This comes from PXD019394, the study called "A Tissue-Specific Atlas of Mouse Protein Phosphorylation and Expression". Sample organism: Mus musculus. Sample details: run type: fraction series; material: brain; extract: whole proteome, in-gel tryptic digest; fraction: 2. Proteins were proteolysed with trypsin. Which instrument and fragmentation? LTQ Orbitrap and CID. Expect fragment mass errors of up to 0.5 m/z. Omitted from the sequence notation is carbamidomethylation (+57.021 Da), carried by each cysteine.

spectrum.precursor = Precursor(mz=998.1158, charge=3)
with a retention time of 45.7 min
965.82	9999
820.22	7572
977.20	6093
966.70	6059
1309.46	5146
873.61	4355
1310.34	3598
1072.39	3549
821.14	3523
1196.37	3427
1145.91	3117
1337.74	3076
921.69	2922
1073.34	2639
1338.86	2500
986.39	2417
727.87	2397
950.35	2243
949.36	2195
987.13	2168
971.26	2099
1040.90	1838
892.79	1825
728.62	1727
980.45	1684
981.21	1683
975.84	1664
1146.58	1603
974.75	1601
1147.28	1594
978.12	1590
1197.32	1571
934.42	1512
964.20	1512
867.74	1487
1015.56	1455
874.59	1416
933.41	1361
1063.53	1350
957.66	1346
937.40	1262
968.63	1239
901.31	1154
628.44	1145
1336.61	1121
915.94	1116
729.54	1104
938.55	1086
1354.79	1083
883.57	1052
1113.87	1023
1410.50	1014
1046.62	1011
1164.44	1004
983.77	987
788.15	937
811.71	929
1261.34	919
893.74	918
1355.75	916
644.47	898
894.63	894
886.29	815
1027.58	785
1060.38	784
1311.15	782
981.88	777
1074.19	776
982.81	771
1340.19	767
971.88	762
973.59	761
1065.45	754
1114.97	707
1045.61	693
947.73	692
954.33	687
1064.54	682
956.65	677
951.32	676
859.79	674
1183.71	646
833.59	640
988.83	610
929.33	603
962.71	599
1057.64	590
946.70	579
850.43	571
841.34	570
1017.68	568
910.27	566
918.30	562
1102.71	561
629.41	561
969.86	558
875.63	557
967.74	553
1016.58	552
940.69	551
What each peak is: 628.44 -> y5; 973.59 -> y8 +VM[Oxidation]V; 820.22 -> y14++; 965.82 -> y17++ +GSM[Oxidation]; 1072.39 -> y19++ +NV; 1145.91 -> y20++ +F; 1196.37 -> y21++ +T; 1309.46 -> y23++ +PE; 1337.74 -> y24++ +G; 850.43 -> b9; 1063.53 -> b11 +NV; 937.40 -> y16++ or b19-H2O++; 629.41 -> y5 13C; 1064.54 -> b11 13C
Ranking:
- SGSSGPETFNVGSM[Oxidation]PSPQQQVM[Oxidation]VGQMHR, 0.55
- SGSSGPETFNVGSM[Oxidation]PSPQQQVMVGQM[Oxidation]HR, 0.45
Organism: Mus musculus